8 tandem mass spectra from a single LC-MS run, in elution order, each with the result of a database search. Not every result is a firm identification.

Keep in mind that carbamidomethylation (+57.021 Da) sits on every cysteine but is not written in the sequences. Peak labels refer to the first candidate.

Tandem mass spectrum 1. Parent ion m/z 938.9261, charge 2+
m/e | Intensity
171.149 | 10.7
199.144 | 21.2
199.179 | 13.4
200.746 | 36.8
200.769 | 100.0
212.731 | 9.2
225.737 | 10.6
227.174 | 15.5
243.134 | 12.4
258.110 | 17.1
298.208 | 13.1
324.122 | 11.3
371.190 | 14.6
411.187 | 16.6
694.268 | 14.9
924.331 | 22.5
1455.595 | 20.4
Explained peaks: 694.268 y5 | 924.331 y7 +DD | 227.174 b2 +IL | 199.179 a2
Best candidate: ILQELENIDDECEEK [about even]

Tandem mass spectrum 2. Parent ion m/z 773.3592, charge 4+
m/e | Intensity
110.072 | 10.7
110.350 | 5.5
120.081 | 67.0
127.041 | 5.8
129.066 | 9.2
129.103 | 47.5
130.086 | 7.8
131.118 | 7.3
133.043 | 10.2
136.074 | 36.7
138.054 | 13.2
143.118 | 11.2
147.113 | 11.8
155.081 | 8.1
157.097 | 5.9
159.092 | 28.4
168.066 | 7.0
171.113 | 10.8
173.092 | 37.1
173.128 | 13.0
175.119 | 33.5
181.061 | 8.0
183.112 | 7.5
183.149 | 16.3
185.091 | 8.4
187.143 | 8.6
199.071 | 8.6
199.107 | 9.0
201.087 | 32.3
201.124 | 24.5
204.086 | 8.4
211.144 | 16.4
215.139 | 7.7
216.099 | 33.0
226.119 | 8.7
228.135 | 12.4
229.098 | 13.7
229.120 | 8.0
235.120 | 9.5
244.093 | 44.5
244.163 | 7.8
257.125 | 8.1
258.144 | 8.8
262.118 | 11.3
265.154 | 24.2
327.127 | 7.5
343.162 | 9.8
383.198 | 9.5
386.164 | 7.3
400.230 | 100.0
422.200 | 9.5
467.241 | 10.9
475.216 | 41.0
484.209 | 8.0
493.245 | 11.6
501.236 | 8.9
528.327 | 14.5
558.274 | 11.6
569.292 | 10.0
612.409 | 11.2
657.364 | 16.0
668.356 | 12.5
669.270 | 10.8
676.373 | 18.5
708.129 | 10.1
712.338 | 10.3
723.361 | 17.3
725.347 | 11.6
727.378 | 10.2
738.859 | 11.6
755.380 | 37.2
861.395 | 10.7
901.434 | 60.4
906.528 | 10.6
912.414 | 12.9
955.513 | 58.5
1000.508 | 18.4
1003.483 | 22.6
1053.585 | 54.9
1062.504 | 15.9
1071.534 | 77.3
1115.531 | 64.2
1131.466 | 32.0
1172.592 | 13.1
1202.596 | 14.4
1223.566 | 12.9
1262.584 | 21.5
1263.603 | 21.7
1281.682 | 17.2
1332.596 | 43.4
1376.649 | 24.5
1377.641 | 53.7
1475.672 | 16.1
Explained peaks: 175.119 y1 +R | 400.230 y3 +PQ | 528.327 y4 +K | 657.364 y5 +E | 901.434 y7 +ED | 1000.508 y8 +V | 1115.531 y9 +D | 558.274 y9 2+ | 1262.584 y10 +F | 1376.649 y11 +N | 201.087 b2 +AE | 383.198 y3-NH3 | 755.380 y6-NH3 | 327.127 b4-H2O | 912.414 b9-H2O | 173.092 a2 | 258.144 internal-SGI | 343.162 internal-DIN | 120.081 imm F
Best candidate: AESGIDQQTVDDINEVNFDVEDEKPQR [highly likely]
Formula: C128H200N36O53
Precursor mass error: +0.5 ppm
Matched intensity: 32%
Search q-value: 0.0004
Protein's organism: Apis mellifera
Order not shown by the fragments: A1-E2, S3-V16, E21-D22, P25-Q26

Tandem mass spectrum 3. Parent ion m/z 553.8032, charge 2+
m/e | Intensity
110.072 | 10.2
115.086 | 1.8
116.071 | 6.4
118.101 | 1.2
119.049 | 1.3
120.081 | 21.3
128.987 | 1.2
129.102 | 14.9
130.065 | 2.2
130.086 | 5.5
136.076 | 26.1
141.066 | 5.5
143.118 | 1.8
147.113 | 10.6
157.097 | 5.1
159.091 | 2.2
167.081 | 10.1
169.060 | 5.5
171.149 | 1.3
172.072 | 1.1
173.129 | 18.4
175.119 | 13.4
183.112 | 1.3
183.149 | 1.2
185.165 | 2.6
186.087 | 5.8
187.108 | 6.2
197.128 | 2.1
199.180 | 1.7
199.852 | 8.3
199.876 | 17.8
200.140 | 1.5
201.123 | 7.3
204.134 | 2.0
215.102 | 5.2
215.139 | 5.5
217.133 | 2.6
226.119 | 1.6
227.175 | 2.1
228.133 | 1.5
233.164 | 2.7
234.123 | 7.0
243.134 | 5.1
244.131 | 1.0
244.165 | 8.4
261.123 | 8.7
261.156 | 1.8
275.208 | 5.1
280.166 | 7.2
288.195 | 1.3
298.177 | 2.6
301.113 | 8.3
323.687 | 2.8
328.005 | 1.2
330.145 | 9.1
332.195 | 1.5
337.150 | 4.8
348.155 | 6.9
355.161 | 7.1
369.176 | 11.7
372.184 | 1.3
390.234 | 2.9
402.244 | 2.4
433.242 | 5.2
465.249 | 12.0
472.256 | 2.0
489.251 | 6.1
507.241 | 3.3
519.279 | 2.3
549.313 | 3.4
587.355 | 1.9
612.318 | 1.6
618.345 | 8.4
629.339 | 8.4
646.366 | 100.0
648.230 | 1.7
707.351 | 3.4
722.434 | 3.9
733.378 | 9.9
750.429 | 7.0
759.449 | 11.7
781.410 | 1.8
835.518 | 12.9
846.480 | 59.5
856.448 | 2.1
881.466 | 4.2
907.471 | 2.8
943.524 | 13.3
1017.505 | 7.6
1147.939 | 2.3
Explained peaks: 175.119 y1 +R | 402.244 y3 +LN | 549.313 y4 +F | 646.366 y5 +P | 323.687 y5 2+ | 759.449 y6 +L | 846.480 y7 +S | 261.123 b2 +YP | 348.155 b3 +S | 629.339 y5-NH3 | 330.145 b3-H2O | 173.129 internal-SL-CO | 183.112 internal-SL-H2O | 200.140 internal-LN-CO | 201.123 internal-SL | 228.133 internal-LN | 280.166 internal-PSL-H2O | 298.177 internal-PSL | 472.256 internal-PFLN | 120.081 imm F | 136.076 imm Y
Best candidate: YPSLPFLNR [almost certain]
Formula: C53H79N13O13
Precursor mass error: -0.2 ppm
Matched intensity: 48%
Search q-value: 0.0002
Protein's organism: Apis mellifera
Order not shown by the fragments: Y1-P2, L7-N8

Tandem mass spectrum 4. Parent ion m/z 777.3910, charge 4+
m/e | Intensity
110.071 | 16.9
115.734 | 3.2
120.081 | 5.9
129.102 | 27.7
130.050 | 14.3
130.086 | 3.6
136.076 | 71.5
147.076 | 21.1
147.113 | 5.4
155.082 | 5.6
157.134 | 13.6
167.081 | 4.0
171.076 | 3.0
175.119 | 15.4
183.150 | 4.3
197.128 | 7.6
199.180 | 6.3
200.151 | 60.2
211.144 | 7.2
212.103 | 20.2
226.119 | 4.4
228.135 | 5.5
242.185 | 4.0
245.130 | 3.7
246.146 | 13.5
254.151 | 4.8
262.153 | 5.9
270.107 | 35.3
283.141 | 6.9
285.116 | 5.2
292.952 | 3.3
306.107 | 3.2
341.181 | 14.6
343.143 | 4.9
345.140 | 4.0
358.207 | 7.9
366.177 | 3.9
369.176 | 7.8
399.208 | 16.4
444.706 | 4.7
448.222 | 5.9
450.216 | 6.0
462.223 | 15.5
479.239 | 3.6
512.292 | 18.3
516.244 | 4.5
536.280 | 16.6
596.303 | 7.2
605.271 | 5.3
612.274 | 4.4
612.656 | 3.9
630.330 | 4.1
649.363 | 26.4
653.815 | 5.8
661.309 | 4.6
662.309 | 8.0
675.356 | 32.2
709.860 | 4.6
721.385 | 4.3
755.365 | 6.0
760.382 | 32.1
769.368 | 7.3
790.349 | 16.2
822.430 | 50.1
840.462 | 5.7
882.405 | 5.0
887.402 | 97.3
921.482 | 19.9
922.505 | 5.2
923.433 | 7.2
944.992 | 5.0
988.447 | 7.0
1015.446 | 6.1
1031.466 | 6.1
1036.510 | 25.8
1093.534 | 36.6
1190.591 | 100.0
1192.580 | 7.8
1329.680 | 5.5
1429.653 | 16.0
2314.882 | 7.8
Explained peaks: 147.113 y1 +K | 358.207 y3 +PN | 605.271 y5 +SC | 790.349 y7 +GQ | 887.402 y8 +P | 988.447 y9 +T | 1429.653 y13 | 661.309 b6 | 760.382 b7 +V | 923.433 b8 +Y | 462.223 b8 2+ | 1036.510 b9 +L | 662.309 b12 2+ +EGT | 944.992 b17 2+ | 630.330 b17 3+ | 129.102 y1-H2O | 130.086 y1-NH3 | 341.181 y3-NH3 | 254.151 b3-H2O | 369.176 b4-H2O | 709.860 b13-H2O 2+ | 157.134 a2 | 283.141 internal-PGQ | 343.143 internal-PNM | 110.071 imm H | 136.076 imm Y
Best candidate: ALSDHHVYLEGTLLKPNMVTPGQSCPNK [highly likely]
Formula: C135H216N38O42S2
Precursor mass error: -0.9 ppm
Matched intensity: 38%
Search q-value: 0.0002
Protein's organism: Apis mellifera
Order not shown by the fragments: A1-H6, E10-T12, L13-K15, P16-N17, M18-V19, G22-Q23, S24-C25, P26-N27

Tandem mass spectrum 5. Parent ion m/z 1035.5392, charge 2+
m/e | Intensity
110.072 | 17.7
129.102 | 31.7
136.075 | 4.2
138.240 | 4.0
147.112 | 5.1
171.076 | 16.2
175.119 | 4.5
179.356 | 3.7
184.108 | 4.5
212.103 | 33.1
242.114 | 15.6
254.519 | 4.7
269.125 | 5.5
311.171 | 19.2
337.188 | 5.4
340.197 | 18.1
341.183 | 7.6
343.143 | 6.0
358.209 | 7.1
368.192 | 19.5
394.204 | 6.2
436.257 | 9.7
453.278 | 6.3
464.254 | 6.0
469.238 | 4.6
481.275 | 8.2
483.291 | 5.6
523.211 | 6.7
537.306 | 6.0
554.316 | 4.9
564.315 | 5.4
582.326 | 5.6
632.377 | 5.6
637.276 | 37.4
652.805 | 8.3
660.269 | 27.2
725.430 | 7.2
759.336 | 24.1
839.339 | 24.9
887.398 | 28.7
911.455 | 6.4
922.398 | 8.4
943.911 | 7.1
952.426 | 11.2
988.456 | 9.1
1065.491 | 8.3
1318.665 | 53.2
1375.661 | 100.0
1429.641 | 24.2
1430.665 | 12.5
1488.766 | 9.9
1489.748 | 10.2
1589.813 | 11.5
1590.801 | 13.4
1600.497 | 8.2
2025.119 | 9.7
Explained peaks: 147.112 y1 +K | 637.276 y5 | 839.339 y7 +SD | 952.426 y8 +L | 1065.491 y9 +I | 1318.665 y12 +PGV | 1375.661 y13 +G | 1488.766 y14 +I | 1589.813 y15 +T | 481.275 b5 | 582.326 b6 +T | 129.102 y1-H2O | 464.254 b5-NH3 | 564.315 b6-H2O | 212.103 internal-GPG | 269.125 internal-GPN | 311.171 internal-PNV | 368.192 internal-GPNV
Best candidate: IGPNVTIGPGVILSDGCCIK [highly likely]
Formula: C89H152N24O28S2
Precursor mass error: -0.5 ppm
Matched intensity: 51%
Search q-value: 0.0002
Protein's organism: Apis mellifera
Order not shown by the fragments: I1-V5, P9-V11, S14-D15, G16-I19

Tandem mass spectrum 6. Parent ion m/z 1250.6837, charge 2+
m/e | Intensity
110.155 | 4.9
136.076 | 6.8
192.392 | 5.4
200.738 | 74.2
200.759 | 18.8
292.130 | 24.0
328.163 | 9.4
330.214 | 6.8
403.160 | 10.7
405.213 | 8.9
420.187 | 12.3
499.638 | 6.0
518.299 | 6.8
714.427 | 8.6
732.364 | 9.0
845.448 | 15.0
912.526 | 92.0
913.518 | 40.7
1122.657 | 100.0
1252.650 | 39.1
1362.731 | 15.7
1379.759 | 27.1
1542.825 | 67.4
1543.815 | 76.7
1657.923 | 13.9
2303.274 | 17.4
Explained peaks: 714.427 y6 | 912.526 y8 +PT | 1122.657 y10 +PI | 1379.759 y12 +QE | 1542.825 y13 +Y | 732.364 b6 | 845.448 b7 +L | 1362.731 y12-NH3 | 292.130 internal-QY | 328.163 internal-AQQ | 405.213 internal-YQL | 420.187 internal-QQY | 518.299 internal-YQLI | 136.076 imm Y | 1543.815 y13 iso1
Best candidate: IAQQYQLIYQEPIPTAQLVQR [highly likely]
Formula: C114H182N30O33
Precursor mass error: +1.7 ppm
Matched intensity: 67%
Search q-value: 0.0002
Protein's organism: Apis mellifera
Order not shown by the fragments: I1-Q6, Q10-E11, P12-I13, P14-T15, A16-R21

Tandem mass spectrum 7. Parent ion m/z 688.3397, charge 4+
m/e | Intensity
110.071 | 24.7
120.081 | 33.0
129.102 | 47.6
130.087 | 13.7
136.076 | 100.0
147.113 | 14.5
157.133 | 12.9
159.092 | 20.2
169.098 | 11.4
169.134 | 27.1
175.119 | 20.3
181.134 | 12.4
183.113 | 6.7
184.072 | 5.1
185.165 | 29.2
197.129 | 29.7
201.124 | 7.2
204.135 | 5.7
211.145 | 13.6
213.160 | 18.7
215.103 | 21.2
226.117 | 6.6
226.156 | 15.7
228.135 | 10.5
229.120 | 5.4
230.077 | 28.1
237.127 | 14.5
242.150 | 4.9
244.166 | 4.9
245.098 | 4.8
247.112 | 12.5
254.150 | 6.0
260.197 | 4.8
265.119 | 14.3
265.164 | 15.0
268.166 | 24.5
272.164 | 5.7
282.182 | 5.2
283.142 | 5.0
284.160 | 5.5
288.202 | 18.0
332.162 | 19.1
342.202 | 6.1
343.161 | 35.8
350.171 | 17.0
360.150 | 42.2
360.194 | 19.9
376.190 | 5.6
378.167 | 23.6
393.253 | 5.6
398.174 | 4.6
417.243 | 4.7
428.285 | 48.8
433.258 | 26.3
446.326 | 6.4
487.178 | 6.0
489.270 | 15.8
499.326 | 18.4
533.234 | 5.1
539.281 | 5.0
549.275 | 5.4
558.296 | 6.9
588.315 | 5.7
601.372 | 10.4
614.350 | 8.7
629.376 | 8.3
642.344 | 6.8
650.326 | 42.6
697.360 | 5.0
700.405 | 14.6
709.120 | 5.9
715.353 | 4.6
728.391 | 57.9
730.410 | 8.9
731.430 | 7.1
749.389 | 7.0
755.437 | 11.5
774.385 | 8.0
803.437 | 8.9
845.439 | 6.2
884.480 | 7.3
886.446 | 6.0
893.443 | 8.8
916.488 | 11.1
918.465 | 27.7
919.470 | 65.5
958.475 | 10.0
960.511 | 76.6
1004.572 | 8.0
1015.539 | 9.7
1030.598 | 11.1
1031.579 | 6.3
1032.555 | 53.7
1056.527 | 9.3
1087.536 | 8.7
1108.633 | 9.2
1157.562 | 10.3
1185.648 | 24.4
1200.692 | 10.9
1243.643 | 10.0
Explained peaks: 147.113 y1 +K | 260.197 y2 +L | 428.285 y4 +PA | 499.326 y5 +A | 614.350 y6 +D | 728.391 y7 +N | 884.480 y9 +GV | 1056.527 y11 +GD | 1157.562 y12 +T | 213.160 b2 +IV | 342.202 b3 +E | 489.270 b4 +F | 730.410 b6 +LQ | 129.102 y1-H2O | 130.087 y1-NH3 | 185.165 a2 | 120.081 imm F
Best candidate: IVEFLQSMNEISAMTGDGVNDAPALK [almost certain]
Formula: C118H192N30O41S2
Precursor mass error: -0.2 ppm
Matched intensity: 22%
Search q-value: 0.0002
Protein's organism: Apis mellifera
Order not shown by the fragments: I1-V2, L5-Q6, S7-M14, G16-D17, G18-V19, P23-A24

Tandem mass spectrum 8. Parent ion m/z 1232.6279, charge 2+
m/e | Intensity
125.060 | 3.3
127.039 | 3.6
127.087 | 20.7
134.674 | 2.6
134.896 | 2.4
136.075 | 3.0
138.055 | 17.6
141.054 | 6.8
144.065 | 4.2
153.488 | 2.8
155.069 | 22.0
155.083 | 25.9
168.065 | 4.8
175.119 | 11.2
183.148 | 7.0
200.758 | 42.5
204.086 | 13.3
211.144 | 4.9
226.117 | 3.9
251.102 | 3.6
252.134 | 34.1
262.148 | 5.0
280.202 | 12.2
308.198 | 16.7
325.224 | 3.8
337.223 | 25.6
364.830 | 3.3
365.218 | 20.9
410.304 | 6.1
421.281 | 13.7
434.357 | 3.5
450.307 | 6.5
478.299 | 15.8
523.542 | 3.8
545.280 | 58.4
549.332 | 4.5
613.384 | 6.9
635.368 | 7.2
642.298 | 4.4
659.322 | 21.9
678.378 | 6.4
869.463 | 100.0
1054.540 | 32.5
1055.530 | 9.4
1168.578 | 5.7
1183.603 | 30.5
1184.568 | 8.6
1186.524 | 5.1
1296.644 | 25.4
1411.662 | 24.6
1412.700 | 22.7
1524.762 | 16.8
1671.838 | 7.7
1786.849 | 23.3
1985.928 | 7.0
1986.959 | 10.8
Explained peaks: 175.119 y1 +R | 262.148 y2 +S | 545.280 y4 +PW | 659.322 y5 +N | 869.463 y7 +PI | 1054.540 y9 +GQ | 1183.603 y10 +E | 1296.644 y11 +I | 1411.662 y12 +D | 1524.762 y13 +L | 1671.838 y14 +F | 1786.849 y15 +D | 1986.959 y17 +AE | 155.083 b2 +GP | 252.134 b3 +P | 365.218 b4 +I | 478.299 b5 +L | 549.332 b6 +A | 678.378 b7 +E | 1168.578 b11 | 642.298 y5-NH3 | 127.087 a2 | 337.223 a4 | 450.307 a5 | 183.148 internal-PI-CO | 211.144 internal-PI | 226.117 internal-QP | 308.198 internal-PPI | 421.281 internal-PPIL
Best candidate: GPPILAEDFLDIEGQPINPWSR [almost certain]
Formula: C113H170N28O34
Precursor mass error: -0.9 ppm
Matched intensity: 72%
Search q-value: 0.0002
Protein's organism: Apis mellifera
Order not shown by the fragments: G1-P2, G14-Q15, P16-I17, P19-W20

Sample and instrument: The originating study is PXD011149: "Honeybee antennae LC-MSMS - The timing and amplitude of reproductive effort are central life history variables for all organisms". This sample is of Apis mellifera origin. Nurse bee antennae homogenized in liquid nitrogen, urea/thiourea/CHAPS lysis, trypsin digestion, high pH reversed-phase fractionation into 7 fractions; nano-LC-MS/MS on Q Exactive HF with EASY-nLC 1200; label-free quantification in PEAKS. Proteolytic enzyme: trypsin.